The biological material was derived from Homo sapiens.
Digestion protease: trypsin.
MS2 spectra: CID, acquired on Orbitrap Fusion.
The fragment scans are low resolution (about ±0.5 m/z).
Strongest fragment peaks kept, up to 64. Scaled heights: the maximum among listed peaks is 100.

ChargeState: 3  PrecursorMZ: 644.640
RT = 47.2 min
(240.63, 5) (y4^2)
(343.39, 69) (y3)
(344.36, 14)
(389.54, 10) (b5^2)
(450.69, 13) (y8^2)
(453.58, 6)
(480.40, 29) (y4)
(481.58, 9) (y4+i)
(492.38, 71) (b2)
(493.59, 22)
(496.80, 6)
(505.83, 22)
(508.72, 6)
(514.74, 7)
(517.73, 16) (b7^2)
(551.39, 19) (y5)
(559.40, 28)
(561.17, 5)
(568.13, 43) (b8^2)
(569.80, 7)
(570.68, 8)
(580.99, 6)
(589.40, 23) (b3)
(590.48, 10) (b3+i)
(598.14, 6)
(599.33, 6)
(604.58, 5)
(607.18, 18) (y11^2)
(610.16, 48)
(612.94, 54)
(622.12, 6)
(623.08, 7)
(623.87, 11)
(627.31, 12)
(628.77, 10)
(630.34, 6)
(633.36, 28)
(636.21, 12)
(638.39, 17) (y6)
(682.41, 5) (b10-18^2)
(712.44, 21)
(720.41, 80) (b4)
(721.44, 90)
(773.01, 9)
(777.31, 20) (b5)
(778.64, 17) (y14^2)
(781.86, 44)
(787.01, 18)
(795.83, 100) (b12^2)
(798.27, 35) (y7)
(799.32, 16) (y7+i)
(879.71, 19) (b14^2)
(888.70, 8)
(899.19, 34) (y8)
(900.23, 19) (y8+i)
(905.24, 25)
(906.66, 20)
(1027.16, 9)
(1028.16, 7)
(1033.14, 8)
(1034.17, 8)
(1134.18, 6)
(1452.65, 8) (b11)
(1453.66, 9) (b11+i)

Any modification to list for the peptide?
Yes, a TMT 6/10/11-plex tag on the N-terminus and carbamidomethylation on C9.

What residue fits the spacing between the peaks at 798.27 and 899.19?
Gap: 100.92 | Match: threonine (T) | Residue mass: 101.05

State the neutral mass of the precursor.
1930.898 Da, i.e. (m/z − 1.00728) × 3.

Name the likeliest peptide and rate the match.
[TMT6plex]-FDPMGQQTC[Carbamidomethyl]SAHPAR
ID confidence: 99%
Next best: none found

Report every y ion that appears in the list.
y3, y4, y5, y6, y7, y8, y11 and y14.